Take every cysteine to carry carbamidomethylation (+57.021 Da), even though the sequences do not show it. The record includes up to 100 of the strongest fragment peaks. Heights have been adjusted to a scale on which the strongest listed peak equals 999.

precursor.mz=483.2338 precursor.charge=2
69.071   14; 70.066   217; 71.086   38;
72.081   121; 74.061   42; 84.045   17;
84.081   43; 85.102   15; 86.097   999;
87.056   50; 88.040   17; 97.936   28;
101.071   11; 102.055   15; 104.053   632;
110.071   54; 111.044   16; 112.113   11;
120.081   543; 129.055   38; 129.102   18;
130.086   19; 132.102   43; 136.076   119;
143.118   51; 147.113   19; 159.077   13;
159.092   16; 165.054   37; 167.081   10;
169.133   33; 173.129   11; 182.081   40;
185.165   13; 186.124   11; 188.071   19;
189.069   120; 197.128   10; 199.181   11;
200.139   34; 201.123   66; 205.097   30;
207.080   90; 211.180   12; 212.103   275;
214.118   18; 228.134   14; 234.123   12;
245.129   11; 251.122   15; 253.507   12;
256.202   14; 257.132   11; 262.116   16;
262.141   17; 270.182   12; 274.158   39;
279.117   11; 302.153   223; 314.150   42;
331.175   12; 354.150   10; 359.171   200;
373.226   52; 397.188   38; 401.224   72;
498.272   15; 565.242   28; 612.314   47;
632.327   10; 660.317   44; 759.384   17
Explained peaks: 207.080 -> y2, 354.150 -> y3, 565.242 -> y5, 189.069 -> b2, 302.153 -> b3, 401.224 -> b4, 498.272 -> b5, 612.314 -> b6, 759.384 -> b7, 274.158 -> a3, 373.226 -> a4, 169.133 -> VP-CO internal, 197.128 -> VP internal, 212.103 -> PN internal, 234.123 -> NF-CO internal, 251.122 -> FM-CO internal, 262.116 -> NF internal, 270.182 -> GIV internal, 279.117 -> FM internal, 359.171 -> PNF internal, 70.066 -> imm(P), 72.081 -> imm(V), 86.097 -> imm(L/I), 87.056 -> imm(N), 104.053 -> imm(M), 120.081 -> imm(F)
Assignment: MGIVPNFMG (99%)
Mods: none
Formula: C43H68N10O11S2
Calculated mass: 964.4510 Da
Mass error: +2.1 ppm
Matched intensity: 76%
Cleavages seen: 6 of 8
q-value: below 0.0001
Source protein: Mitochondrial import receptor subunit TOM70 (NEMVEDRAFT_v1g234457, A7RTM1)
Protein positions: 557-565
Measured neutral mass: 964.453 Da
Order not shown by the fragments: M1-G2, M8-G9

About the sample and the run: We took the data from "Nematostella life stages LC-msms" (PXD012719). Material from Nematostella vectensis was analysed. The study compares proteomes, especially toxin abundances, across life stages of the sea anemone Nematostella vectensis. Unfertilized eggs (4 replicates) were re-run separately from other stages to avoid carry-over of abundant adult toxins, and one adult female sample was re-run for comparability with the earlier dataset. Proteins were digested with trypsin. Instrument and fragmentation method: Q Exactive, HCD.